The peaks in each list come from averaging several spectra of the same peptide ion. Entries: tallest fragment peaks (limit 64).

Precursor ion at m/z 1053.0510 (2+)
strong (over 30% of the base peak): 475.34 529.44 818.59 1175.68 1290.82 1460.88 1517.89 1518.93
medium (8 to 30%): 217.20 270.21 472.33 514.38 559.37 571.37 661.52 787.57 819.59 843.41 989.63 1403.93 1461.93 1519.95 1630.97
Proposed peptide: NFVNLGGIDEDISAMVGILK
Conf.: very likely
Lower-ranked matches: none in contention
Modifications: none; Calculated monoisotopic mass: 2104.0874 Da; Cleavages seen: 8 of 19; Residues the ladder does not order: N1-N4, E10-I12, S13-M15, V16-K20
Annotation: 1517.89 y15, 1518.93 y15 isotope, 1290.82 y12, 529.44 y5, 818.59 y8, 1460.88 y14, 475.34 b4, 1175.68 y11, 571.37 b5-17, 819.59 y8 isotope, 1461.93 y14 isotope, 1630.97 y16, 1403.93 y13, 787.57 a8

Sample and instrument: This one is from Zea mays. Peptide fragmentation: HCD. Expect fragment mass errors of up to 0.5 m/z.